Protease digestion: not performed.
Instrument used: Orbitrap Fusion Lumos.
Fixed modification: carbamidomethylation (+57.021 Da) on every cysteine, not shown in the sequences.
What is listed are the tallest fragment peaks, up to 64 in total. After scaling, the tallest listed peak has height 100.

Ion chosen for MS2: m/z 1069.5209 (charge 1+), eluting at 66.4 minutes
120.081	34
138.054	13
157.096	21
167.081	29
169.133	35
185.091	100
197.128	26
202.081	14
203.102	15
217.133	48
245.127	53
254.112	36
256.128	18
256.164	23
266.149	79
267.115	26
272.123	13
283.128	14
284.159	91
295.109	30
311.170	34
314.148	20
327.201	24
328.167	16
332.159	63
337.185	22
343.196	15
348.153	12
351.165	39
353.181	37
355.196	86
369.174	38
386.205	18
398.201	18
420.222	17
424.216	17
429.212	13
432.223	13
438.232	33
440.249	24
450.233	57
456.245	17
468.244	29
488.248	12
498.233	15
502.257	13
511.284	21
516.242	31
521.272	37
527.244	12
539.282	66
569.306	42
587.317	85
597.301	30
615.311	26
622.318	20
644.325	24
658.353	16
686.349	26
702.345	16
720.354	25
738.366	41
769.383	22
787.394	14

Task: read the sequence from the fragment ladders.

Precursor (1+) at m/z 1069.5209: neutral mass 1068.514 Da.

b ladder as read from the N-terminus, with a proton (1.007) as the base:
b2 245.127: +244.120 = a gap that fits F + P, or L/I + M (order open)
b3 332.159: +87.032 = S
b4 429.212: +97.053 = P
b5 516.242: +87.030 = S
b6 615.311: +99.069 = V
b7 686.349: +71.038 = A
b8 787.394: +101.045 = T
MH+ less water exceeds the last b ion by 264.12, corresponding to a gap that fits T + Y (order open)

Together the steps give {244.120}SPSVAT{264.12}, with each open stretch written as its mass.

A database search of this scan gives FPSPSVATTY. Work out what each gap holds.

- FP: calculated 244.121, observed 244.120
- TY: calculated 264.111, observed 264.12
The whole peptide comes to 1068.513 Da, against 1068.514 measured.

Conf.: 99%
Assignments:
120.081 → immonium F
217.133 → a2
245.127 → b2
254.112 → int(SPS-H2O)
266.149 → int(PSV-H2O)
272.123 → int(SPS)
283.128 → y2
284.159 → int(PSV)
332.159 → b3
355.196 → int(PSVA)
369.174 → int(PSPS)
429.212 → b4
456.245 → int(PSVAT)
468.244 → int(PSPSV)
488.248 → a5
498.233 → b5-H2O
516.242 → b5
539.282 → int(PSPSVA)
587.317 → a6
597.301 → b6-H2O
615.311 → b6
658.353 → a7
686.349 → b7
720.354 → y7-H2O
738.366 → y7
769.383 → b8-H2O
787.394 → b8